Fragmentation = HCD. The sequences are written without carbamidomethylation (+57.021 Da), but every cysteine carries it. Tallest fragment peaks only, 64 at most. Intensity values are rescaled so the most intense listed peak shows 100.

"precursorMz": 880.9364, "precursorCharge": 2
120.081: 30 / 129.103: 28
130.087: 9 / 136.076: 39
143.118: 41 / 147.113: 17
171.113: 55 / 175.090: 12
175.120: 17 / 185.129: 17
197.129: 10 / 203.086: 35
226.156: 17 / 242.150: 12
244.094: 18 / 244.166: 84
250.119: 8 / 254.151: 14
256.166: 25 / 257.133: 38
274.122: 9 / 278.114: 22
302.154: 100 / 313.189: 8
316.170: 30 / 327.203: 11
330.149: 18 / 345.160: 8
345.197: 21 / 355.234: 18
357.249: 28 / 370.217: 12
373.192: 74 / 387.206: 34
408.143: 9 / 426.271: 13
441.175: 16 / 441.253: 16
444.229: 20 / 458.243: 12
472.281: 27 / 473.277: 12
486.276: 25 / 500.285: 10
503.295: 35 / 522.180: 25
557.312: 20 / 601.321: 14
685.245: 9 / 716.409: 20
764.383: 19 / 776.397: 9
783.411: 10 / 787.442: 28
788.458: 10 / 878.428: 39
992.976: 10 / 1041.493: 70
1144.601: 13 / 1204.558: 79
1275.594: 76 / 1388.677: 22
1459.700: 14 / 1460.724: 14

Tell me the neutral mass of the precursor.
Evaluating 2 × (m/z − 1.00728) gives 1759.858 Da.

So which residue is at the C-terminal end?
K (lysine).

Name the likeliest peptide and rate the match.
AVMALAYYNYEDLPK
Estimated confidence: 99%

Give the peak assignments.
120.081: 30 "?" / 129.103: 28 "y1-H2O"
130.087: 9 "y1-NH3" / 136.076: 39 "immonium Y"
143.118: 41 "a2" / 147.113: 17 "y1"
171.113: 55 "b2" / 175.090: 12 "internal MA-CO"
175.120: 17 "?" / 185.129: 17 "internal AL"
197.129: 10 "?" / 203.086: 35 "internal MA"
226.156: 17 "y2-H2O" / 242.150: 12 "?"
244.094: 18 "?" / 244.166: 84 "y2"
250.119: 8 "internal YN-CO" / 254.151: 14 "?"
256.166: 25 "internal ALA" / 257.133: 38 "?"
274.122: 9 "?" / 278.114: 22 "internal YN"
302.154: 100 "b3" / 313.189: 8 "?"
316.170: 30 "internal MAL" / 327.203: 11 "?"
330.149: 18 "?" / 345.160: 8 "?"
345.197: 21 "a4" / 355.234: 18 "?"
357.249: 28 "y3" / 370.217: 12 "?"
373.192: 74 "b4" / 387.206: 34 "internal MALA"
408.143: 9 "internal YED" / 426.271: 13 "?"
441.175: 16 "internal YYN" / 441.253: 16 "?"
444.229: 20 "?" / 458.243: 12 "?"
472.281: 27 "y4" / 473.277: 12 "?"
486.276: 25 "b5" / 500.285: 10 "?"
503.295: 35 "?" / 522.180: 25 "?"
557.312: 20 "b6" / 601.321: 14 "y5"
685.245: 9 "?" / 716.409: 20 "?"
764.383: 19 "y6" / 776.397: 9 "?"
783.411: 10 "?" / 787.442: 28 "?"
788.458: 10 "?" / 878.428: 39 "y7"
992.976: 10 "?" / 1041.493: 70 "y8"
1144.601: 13 "?" / 1204.558: 79 "y9"
1275.594: 76 "y10" / 1388.677: 22 "y11"
1459.700: 14 "?" / 1460.724: 14 "?"

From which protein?
Acyl-coenzyme A thioesterase 1 (ACOT1, Q86TX2), residues 184 to 198; number of other genes with the same peptide: 1.

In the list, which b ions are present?
b2, b3, b4, b5 and b6.

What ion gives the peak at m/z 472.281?
The peak at m/z 472.281 comes from y4, that is, the last 4 residues (DLPK), charge 1+.